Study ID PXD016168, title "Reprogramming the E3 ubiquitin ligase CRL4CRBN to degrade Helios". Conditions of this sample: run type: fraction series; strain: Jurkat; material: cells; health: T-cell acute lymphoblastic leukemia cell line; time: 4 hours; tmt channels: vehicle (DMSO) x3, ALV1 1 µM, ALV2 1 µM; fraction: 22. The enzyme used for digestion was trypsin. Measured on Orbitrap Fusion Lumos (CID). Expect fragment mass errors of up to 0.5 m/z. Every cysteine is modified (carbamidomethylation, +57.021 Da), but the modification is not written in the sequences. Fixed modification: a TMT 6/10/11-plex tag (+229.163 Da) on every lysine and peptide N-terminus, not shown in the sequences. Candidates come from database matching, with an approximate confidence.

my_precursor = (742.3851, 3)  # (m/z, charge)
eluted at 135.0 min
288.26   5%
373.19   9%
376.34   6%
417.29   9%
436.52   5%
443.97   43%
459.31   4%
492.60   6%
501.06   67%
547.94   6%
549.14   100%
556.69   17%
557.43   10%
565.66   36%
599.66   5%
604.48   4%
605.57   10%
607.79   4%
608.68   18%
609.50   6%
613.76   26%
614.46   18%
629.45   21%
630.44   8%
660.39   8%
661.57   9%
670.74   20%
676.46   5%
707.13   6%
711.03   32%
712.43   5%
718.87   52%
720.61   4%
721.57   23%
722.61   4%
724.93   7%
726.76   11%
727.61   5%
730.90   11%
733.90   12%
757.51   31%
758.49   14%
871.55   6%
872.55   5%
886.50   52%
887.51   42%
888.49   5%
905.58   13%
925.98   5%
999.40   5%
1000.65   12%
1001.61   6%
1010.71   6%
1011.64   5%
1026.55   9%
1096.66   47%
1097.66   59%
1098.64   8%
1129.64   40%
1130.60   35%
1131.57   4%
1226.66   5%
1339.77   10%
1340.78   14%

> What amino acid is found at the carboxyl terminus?
That is arginine (R).

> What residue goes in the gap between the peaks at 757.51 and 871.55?
The interval measures 114.04 and matches asparagine (N), residue mass 114.04.

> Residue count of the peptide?
The peptide has 17 residues.

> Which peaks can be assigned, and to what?
549.14 [y9++] | 886.50 [y7] | 718.87 [b11++] | 1096.66 [y9] | 443.97 [y7++] | 1129.64 [b8] | 565.66 [b8++] | 1130.60 [b8 13C] | 757.51 [b5] | 613.76 [b9++ or y10++] | 629.45 [b4] | 670.74 [b10++] | 758.49 [b5 13C] | 1000.65 [b7] | 1339.77 [b10] | 661.57 [b10-H2O++] | 417.29 [y3] | 660.39 [y5] | 630.44 [b4 13C] | 871.55 [b6] | 1001.61 [b7 13C] | 1226.66 [b9] | 288.26 [y2] | 604.48 [y10-H2O++] | 459.31 [b2]

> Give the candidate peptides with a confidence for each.
1. TQGLQNEEPLPEGWEIR, almost certain, 99%

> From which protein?
NEDD4-like E3 ubiquitin-protein ligase WWP1 (WWP1, Q9H0M0), residues 489 to 505.